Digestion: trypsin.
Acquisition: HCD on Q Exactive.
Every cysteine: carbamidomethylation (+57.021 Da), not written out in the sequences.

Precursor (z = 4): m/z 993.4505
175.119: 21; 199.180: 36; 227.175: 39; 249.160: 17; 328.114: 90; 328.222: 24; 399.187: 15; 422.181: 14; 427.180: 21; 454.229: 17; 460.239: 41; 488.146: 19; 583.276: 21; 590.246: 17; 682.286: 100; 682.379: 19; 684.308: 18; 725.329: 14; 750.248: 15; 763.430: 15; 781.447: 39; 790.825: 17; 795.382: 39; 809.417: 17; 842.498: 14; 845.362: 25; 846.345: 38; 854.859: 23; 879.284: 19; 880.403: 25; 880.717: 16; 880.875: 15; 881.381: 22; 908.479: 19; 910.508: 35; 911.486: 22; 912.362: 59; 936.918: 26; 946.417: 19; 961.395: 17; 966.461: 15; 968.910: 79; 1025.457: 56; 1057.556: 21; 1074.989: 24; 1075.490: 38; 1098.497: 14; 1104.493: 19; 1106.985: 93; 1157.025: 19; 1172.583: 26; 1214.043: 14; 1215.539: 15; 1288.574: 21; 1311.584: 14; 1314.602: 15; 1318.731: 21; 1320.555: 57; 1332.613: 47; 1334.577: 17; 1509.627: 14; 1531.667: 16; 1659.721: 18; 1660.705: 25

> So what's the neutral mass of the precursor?
From (m/z − 1.00728) × 4 we get 3969.773 Da.

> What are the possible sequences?
LITPEGAVEFDCPDDVYILDQAEEM[+15.9949]GHDLPYSCR
Probability: 0.90

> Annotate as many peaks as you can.
682.286,y5
1106.985,y18++
328.114,internal PDD
968.910,y16++
912.362,y15++
1025.457,y17++
1332.613,b12
227.175,b2
795.382,y6
781.447,b8
846.345,y14-NH3++
1075.490,y18-CH4SO++ isotope
199.180,a2
1172.583,b11
936.918,y16-CH4SO++
328.222,b3
1074.989,y18-CH4SO++
854.859,y14++
1057.556,b10
583.276,internal PEGAVE
427.180,internal PDDV
175.119,y1
682.379,b7
1104.493,y9
488.146,internal DCPD
1659.721,b15
454.229,internal PEGAV
790.825,y13++
590.246,internal PDDVY
763.430,b8-H2O
1314.602,b12-H2O
1214.043,y20++
1509.627,y12
422.181,y3

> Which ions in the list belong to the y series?
y1, y3, y5, y6, y9, y12, y13, y14, y15, y16, y17, y18 and y20.